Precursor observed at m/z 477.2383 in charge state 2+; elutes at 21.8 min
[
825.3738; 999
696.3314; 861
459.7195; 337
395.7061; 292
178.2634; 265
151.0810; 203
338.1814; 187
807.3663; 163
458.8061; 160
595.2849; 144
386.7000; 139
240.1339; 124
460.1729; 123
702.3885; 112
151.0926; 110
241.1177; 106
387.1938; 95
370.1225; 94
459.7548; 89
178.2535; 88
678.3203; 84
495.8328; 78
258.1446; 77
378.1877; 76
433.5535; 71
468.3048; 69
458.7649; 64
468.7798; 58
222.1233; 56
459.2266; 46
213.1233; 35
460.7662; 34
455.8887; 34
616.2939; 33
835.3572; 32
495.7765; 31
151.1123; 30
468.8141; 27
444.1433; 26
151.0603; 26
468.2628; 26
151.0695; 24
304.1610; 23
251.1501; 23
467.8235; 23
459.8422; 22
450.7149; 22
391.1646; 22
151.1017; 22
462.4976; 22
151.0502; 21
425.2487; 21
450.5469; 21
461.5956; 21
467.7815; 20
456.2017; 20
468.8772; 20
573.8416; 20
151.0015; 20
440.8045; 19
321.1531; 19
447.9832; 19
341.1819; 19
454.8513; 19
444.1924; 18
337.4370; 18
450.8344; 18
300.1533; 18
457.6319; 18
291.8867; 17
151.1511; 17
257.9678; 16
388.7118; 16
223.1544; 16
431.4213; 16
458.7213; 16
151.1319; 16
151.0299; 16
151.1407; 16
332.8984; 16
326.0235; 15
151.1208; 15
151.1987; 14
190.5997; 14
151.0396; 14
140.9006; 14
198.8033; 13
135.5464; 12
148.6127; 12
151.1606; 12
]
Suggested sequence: KETQERY (high) or KEAHETAPA (very low)
More than one peptide fits the precursor and some of the fragments.
Modified residues: none | Monoisotopic mass: 952.4614 Da | Cleavages seen: 5 of 6
Explained peaks, assuming the first: 338.1814 y2 +RY, 595.2849 y4 +QE, 696.3314 y5 +T, 825.3738 y6 +E, 258.1446 b2 +KE, 616.2939 b5 +TQE, 386.7000 b6++ +R, 321.1531 y2-NH3, 678.3203 y5-H2O, 807.3663 y6-H2O, 240.1339 b2-H2O, 241.1177 b2-NH3, 341.1819 b3-H2O, 378.1877 b6-NH3++

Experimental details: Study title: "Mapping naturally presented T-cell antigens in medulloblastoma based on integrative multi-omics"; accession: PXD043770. Sample organism: Homo sapiens. Conditions of this sample: material: brain tumor tissue; clinical group: medulloblastoma; extract: HLA class I immunoprecipitation (W6/32). There was no protease digestion in this experiment. MS2 spectra: CID, acquired on Orbitrap Fusion Lumos.